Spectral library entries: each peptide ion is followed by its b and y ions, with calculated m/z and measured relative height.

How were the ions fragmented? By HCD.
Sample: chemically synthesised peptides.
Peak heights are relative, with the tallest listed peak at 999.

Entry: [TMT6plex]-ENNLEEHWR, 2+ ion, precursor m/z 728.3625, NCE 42
175.119 <999> y1; 359.213 <370> b1; 361.198 <270> y2; 473.256 <150> b2; 498.257 <470> y3; 548.267 <100> b7 2+; 587.299 <639> b3; 627.300 <290> y4;
641.307 <50> b8 2+; 700.383 <410> b4; 756.342 <70> y5; 829.425 <619> b5; 869.426 <50> y6; 958.468 <639> b6; 983.469 <90> y7; 1095.527 <80> b7;
1097.512 <150> y8

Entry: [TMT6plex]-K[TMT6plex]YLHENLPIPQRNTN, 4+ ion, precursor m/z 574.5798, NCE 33
133.061 <30> y1; 294.218 <10> b1 2+; 334.216 <50> b4 3+; 365.186 <240> y6 2+; 375.749 <10> b2 2+; 377.231 <160> b5 3+; 415.245 <999> b6 3+; 432.291 <90> b3 2+;
452.940 <410> b7 3+; 485.290 <200> b8 3+; 500.821 <210> b4 2+; 504.252 <20> y4; 565.342 <200> b5 2+; 622.364 <619> b6 2+; 632.311 <50> y5; 678.906 <539> b7 2+;
727.432 <50> b8 2+; 729.364 <849> y6; 783.974 <50> b9 2+; 842.448 <40> y7; 863.576 <10> b3; 939.501 <180> y8

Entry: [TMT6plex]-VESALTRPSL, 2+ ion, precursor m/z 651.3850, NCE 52
132.102 <70> y1; 219.134 <370> y2; 316.187 <519> y3; 329.239 <789> b1; 458.281 <749> b2; 472.288 <70> y4; 545.313 <999> b3; 573.336 <60> y5;
616.350 <809> b4; 729.434 <170> b5; 757.457 <20> y7; 830.482 <40> b6; 844.489 <40> y8; 973.531 <20> y9

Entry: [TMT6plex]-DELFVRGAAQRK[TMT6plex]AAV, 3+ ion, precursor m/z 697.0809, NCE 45
118.086 <50> y1; 189.123 <40> y2; 345.197 <789> b1; 474.240 <999> b2; 495.285 <110> b6 2+; 550.841 <130> y9 2+; 587.324 <939> b3; 617.418 <330> y4;
628.891 <50> y10 2+; 734.392 <879> b4; 736.912 <200> b11 2+; 751.959 <80> y12 2+; 808.502 <130> y13 2+; 833.461 <310> b5; 873.023 <260> y14 2+; 1100.674 <240> y9

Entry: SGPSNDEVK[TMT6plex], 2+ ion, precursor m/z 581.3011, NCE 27
242.114 <50> b3; 329.146 <60> b4; 376.276 <879> y1; 443.188 <60> b5; 475.344 <470> y2; 509.274 <999> y7 2+; 537.785 <150> y8 2+; 558.215 <120> b6;
604.387 <390> y3; 719.414 <330> y4; 786.326 <80> b8; 833.457 <270> y5; 920.489 <150> y6

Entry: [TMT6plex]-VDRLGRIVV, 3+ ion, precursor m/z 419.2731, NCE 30
118.086 <230> y1; 217.155 <126> y2; 300.687 <333> b3 2+; 329.239 <103> b1; 385.740 <34> b5 2+; 406.777 <999> y7 2+; 444.266 <586> b2; 463.790 <80> b6 2+;
464.290 <138> y8 2+; 520.332 <23> b7 2+; 543.361 <218> y5; 569.867 <23> b8 2+; 656.445 <241> y6

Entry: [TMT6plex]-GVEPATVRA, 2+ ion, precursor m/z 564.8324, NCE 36
246.156 <50> y2; 287.192 <160> b1; 345.224 <30> y3; 386.260 <190> b2; 515.303 <999> b3; 520.309 <569> b8 2+; 612.355 <30> b4; 614.362 <809> y6;
683.393 <350> b5; 743.405 <140> y7; 784.440 <350> b6; 842.473 <80> y8; 883.509 <140> b7

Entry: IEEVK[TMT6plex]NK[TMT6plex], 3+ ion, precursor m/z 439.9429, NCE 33
243.134 <150> b2; 376.276 <190> y1; 490.319 <40> y2; 538.347 <999> y5 2+; 602.869 <330> y6 2+

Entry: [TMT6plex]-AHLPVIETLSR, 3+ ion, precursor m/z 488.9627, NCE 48
175.119 <200> y1; 219.637 <90> b2 2+; 262.151 <60> y2; 276.179 <50> b3 2+; 301.207 <789> b1; 324.705 <30> b4 2+; 375.235 <40> y3; 438.266 <999> b2;
476.283 <140> y4; 551.350 <230> b3; 605.325 <100> y5; 718.409 <120> y6; 817.478 <40> y7; 914.531 <20> y8

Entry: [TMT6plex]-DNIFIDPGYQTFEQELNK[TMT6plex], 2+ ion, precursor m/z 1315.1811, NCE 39
345.197 <230> b1; 376.276 <220> y1; 459.240 <549> b2; 490.319 <250> y2; 572.324 <659> b3; 603.403 <180> y3; 719.393 <749> b4; 732.445 <80> y4;
832.477 <200> b5; 860.504 <130> y5; 947.504 <999> b6; 989.547 <90> y6; 1136.615 <70> y7; 1237.663 <100> y8; 1682.859 <190> y12

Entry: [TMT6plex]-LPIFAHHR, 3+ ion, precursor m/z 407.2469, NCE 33
156.593 <10> y2 2+; 175.119 <230> y1; 225.122 <180> y3 2+; 260.641 <100> y4 2+; 312.178 <250> y2; 334.175 <60> y5 2+; 343.254 <999> b1; 439.243 <40> y7 2+;
440.307 <120> b2; 449.237 <310> y3; 520.274 <360> y4; 553.391 <509> b3; 667.342 <300> y5; 700.460 <160> b4; 771.497 <90> b5; 780.426 <20> y6